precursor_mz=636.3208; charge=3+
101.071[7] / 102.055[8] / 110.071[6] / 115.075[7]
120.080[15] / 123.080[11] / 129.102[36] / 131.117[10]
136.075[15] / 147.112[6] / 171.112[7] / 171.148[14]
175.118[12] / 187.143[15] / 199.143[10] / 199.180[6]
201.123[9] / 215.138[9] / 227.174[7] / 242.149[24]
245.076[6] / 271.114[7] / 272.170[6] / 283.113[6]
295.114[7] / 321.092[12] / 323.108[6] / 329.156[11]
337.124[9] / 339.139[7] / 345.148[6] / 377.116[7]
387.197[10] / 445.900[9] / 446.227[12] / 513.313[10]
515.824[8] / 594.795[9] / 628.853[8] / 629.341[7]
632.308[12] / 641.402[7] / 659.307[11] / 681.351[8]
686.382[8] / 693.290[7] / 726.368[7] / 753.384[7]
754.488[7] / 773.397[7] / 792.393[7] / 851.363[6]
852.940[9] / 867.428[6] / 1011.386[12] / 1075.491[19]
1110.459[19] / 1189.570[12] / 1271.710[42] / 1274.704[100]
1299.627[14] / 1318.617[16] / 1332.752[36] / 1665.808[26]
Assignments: 147.112 y1 +K | 446.227 y5 | 693.290 y7 +C(cam)S | 851.363 y9 +SA | 1011.386 y10 +C(cam) | 1665.808 y16 | 242.149 b2 +LQ | 129.102 y1-H2O | 101.071 imm Q
Call: LQLSKNVLC(cam)SAC(cam)SGQGGK, fairly high, 90%
Mass error: +0.3 ppm; Explained intensity: 17%; Bond coverage: 6 of 17; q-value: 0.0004; Measured neutral mass: 1905.941 Da

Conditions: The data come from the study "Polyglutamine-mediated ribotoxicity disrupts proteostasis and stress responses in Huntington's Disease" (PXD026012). Species in the dataset: Homo sapiens and Mus musculus. Proteolysis was carried out with trypsin. Note that fragments of known charge are reported as if singly charged.